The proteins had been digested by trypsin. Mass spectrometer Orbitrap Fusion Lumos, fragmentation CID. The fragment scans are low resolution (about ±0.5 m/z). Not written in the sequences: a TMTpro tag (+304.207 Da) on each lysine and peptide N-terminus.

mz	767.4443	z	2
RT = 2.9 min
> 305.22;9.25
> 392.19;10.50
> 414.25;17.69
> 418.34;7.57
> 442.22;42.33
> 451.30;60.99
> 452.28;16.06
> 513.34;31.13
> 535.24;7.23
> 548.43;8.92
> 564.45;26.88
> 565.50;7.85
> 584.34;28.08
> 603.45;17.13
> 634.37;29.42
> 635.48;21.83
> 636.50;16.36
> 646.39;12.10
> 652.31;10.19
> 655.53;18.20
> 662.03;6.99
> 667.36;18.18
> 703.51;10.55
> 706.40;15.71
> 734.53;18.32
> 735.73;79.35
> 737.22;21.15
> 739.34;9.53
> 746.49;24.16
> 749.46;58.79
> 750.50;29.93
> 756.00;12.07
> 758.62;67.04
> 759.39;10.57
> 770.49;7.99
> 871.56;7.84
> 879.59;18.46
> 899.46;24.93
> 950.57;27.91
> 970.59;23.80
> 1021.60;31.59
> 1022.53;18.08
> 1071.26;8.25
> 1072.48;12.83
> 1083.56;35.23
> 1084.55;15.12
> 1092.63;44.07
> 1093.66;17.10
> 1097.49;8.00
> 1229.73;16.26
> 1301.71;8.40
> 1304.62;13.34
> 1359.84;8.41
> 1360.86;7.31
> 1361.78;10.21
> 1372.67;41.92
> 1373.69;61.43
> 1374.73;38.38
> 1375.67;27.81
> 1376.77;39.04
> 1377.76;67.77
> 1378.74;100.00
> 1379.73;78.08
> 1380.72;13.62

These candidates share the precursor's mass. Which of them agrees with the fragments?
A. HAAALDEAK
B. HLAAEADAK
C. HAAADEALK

Answer: C
How many b and y ions match? 10 for A, 4 for B and 15 for C.

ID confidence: very strong
Ion assignments:
* 414.25 = a1
* 442.22 = b1
* 451.30 = y1
* 452.28 = y1 13C
* 513.34 = b2
* 564.45 = y2
* 565.50 = y2 13C
* 584.34 = b3
* 635.48 = y3
* 655.53 = b4
* 746.49 = y4-H2O
* 758.62 = prec-H2O²⁺
* 770.49 = b5
* 871.56 = a6
* 879.59 = y5
* 899.46 = b6
* 950.57 = y6
* 970.59 = b7
* 1021.60 = y7
* 1022.53 = y7 13C
* 1083.56 = b8
* 1084.55 = b8 13C
* 1092.63 = y8
* 1093.66 = y8 13C